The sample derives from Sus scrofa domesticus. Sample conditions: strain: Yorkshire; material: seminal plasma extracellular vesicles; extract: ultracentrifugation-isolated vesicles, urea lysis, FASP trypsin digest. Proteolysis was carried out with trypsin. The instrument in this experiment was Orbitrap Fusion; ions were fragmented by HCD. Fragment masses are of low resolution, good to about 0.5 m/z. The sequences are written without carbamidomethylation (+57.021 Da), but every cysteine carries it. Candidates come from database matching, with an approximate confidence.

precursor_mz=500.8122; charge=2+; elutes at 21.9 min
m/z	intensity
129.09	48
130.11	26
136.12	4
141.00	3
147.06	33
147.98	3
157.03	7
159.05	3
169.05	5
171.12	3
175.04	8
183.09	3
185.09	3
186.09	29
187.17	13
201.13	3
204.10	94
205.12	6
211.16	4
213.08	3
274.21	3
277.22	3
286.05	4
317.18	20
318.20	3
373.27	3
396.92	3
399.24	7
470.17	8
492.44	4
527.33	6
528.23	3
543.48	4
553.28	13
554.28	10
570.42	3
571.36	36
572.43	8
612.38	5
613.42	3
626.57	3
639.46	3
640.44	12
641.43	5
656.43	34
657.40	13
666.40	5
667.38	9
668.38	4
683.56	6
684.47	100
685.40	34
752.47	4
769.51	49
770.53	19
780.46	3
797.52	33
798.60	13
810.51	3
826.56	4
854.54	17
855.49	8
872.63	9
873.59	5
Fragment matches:
ion	m/z
a1	129.09
y1	147.06
y2-H2O	186.09
y2	204.10
y3	317.18
b3	399.24
b5-H2O	553.28
b5	571.36
b5 13C	572.43
b6-H2O	666.40
b6-NH3	667.38
b6-NH3 13C	668.38
b6	684.47
b6 13C	685.40
b7-NH3	780.46
b7	797.52
b7 13C	798.60
b8	854.54
b8 13C	855.49
Possible sequences:
* RLEATLIGK, 99%
Error: +2.2 ppm
Measured neutral mass: 999.610 Da
Order not fixed by the main ion series: R1-E3, A4-T5